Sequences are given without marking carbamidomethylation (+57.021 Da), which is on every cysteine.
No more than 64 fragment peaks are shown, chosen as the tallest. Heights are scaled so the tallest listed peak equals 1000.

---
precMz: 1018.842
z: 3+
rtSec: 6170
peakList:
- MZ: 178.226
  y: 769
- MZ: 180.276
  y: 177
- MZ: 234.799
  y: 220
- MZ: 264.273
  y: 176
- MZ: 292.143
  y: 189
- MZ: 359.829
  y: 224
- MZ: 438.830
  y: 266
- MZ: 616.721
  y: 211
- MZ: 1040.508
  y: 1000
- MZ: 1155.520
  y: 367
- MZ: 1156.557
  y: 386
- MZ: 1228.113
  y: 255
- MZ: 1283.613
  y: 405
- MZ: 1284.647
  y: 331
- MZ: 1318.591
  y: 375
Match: SALTVQFVTGTFIEK(+114.04)YDPTIEDFYR
Confidence in the match: 0.60
Observed mass: 3053.504 Da
Fragment annotation:
1040.508	y8
1155.520	y9
1228.113	b21²⁺
1283.613	y20-NH3²⁺
1318.591	y10

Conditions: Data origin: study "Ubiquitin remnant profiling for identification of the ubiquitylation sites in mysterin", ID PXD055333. In terms of species, the sample is from Homo sapiens. Recorded for this sample: strain: HEK293T; material: cells; genotype: mysterin ATPase mutant (K2426A/K2775A) overexpression; extract: K-ε-GG ubiquitin remnant peptide enrichment. Proteolysis was carried out with trypsin. Run on Orbitrap Fusion Lumos, fragmented with HCD.